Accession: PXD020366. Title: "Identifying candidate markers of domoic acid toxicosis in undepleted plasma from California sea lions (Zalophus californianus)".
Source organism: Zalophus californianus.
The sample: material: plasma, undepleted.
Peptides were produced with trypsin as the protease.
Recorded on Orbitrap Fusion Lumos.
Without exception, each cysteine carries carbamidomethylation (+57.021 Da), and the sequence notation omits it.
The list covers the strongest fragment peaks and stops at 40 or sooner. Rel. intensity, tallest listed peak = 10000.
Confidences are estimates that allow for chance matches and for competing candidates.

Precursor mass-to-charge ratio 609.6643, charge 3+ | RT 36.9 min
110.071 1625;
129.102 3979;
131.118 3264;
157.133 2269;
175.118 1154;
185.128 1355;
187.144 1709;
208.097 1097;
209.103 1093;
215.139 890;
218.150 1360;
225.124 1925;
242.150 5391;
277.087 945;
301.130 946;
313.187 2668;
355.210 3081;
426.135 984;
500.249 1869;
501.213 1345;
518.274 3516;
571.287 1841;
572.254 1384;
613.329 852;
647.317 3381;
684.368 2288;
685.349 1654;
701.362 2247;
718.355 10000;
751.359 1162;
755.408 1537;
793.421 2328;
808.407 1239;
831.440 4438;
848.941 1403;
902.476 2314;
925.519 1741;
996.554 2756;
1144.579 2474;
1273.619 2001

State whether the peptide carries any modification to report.
No modifications to list.

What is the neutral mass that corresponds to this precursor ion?
Applying (m/z − 1.00728) × 3 yields 1825.971 Da.

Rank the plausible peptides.
LQALKEGGGAALAEYHAK [0.99]

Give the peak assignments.
718.355 [y6]; 242.150 [b2]; 831.440 [y7]; 129.102 [y1-H2O]; 518.274 [y4]; 647.317 [y5]; 355.210 [y3]; 996.554 [b11]; 313.187 [b3]; 1144.579 [y12]; 793.421 [y16 2+]; 902.476 [y8]; 157.133 [internal-AL-CO]; 701.362 [y14 2+]; 1273.619 [y13]; 225.124 [b2-NH3]; 925.519 [b10]; 110.071 [imm H]; 848.941 [y17-NH3 2+]; 218.150 [y2]; 185.128 [internal-AL]; 501.213 [internal-AEYH]; 209.103 [internal-HA]; 301.130 [internal-YH]

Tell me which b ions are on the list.
b2, b3, b10 and b11.

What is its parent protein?
Apolipoprotein A-I (APOA1, A0A6J2BWZ3), residues 201 to 218.